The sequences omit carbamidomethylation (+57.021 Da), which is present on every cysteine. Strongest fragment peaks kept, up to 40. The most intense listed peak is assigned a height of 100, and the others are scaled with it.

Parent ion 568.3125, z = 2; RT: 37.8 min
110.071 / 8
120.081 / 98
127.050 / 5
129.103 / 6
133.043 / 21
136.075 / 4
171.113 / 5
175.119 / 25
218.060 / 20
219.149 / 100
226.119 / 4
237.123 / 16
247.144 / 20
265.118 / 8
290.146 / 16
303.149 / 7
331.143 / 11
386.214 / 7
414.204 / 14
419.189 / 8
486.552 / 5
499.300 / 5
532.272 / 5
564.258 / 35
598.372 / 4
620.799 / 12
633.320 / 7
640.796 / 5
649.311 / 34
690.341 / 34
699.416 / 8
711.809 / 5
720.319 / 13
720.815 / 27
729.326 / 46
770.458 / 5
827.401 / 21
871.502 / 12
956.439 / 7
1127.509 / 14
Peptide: TYTATVIPNR
How sure: 0.90
Modifications: none
Matched intensity: 15%
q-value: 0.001
Protein match: DNA-directed RNA polymerase subunit beta (rpoB, A0ABT6T956)
Position in protein: 156-165
Observed mass: 1134.610 Da
Order not shown by the fragments: T1-Y2, P8-N9
Annotated peaks: 175.12 y1, 386.21 y3, 499.30 y4, 598.37 y5, 699.42 y6, 770.46 y7, 871.50 y8, 265.12 b2, 419.19 b4-18, 237.12 a2, 136.08 immonium Y

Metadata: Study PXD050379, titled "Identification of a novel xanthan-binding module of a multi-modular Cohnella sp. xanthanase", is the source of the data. This sample is of Cohnella sp. origin. Sample details: strain: 56 VKM B-36720; genome: JAZDQE000000000; material: culture supernatant (secretome); extract: in-gel tryptic digest. Proteolytic enzyme: trypsin. The instrument in this experiment was Q Exactive HF; ions were fragmented by HCD.